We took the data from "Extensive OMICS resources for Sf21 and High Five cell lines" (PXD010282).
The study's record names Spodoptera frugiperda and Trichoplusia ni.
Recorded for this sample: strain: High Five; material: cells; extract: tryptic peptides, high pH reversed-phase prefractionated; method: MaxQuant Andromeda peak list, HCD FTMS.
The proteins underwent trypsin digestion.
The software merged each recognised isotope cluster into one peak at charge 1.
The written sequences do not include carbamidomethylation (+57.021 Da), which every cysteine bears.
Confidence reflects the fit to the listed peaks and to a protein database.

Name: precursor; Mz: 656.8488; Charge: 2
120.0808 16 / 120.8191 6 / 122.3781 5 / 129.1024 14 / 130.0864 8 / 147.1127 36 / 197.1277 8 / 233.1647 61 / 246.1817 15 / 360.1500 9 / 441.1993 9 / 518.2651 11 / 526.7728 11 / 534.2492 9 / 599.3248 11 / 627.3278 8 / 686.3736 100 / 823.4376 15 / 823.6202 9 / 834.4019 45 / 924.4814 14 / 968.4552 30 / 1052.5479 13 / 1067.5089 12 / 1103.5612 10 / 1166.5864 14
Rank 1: FLQTHPEDVVK
Chance of being right: 99%
Modified residues: none | Precursor mass error: +0.6 ppm | Backbone bonds with an ion: 7 of 10 | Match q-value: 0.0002 | Source protein: Translin-associated factor X-interacting protein 1-like (LOC113505361, A0A7E5WU74) | Position in protein: 40-50 | Taxon: Trichoplusia ni
Labelled peaks:
120.0808 → imm F
129.1024 → y1-18
130.0864 → y1-17
147.1127 → y1
233.1647 → a2
246.1817 → y2
441.1993 → PEDV internal
518.2651 → y9-17^2
526.7728 → y9^2
627.3278 → b5
686.3736 → y6
823.4376 → y7
924.4814 → y8
968.4552 → b8
1052.5479 → y9
1067.5089 → b9
1166.5864 → b10